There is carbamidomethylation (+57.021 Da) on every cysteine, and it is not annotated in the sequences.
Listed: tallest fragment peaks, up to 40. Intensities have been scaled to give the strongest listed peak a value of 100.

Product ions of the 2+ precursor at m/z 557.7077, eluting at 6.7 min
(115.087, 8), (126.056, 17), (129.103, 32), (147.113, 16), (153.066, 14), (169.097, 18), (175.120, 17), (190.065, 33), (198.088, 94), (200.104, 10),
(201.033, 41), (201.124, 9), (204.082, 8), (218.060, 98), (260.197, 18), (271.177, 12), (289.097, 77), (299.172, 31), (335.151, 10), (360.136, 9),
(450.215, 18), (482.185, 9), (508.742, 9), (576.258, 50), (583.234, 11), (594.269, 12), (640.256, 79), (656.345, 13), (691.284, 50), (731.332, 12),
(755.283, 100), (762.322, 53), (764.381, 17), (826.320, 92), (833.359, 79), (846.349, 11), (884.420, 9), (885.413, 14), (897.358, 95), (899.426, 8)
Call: GCAADGTM[Oxidation]CR
Reliability: near certain, 99%
Modified residues: oxidation on M8
Calculated monoisotopic mass: 1113.4001 Da
Matched intensity: 66%
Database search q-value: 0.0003
Measured neutral mass: 1113.401 Da
Order not fixed by the main ion series: G1-C2
Fragment assignments:
175.120	y1
190.065	a2
218.060	b2
289.097	b3
335.151	y2
360.136	b4
482.185	y3
576.258	y5-CH4SO
583.234	y4
640.256	y5
691.284	y6-CH4SO
755.283	y6
762.322	y7-CH4SO
826.320	y7
833.359	y8-CH4SO
897.358	y8

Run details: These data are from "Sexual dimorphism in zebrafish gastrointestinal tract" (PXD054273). organism=Danio rerio. Conditions of this sample: material: gastrointestinal tract. The proteins underwent trypsin digestion. Instrument used: Q Exactive HF. Fragmentation used: HCD.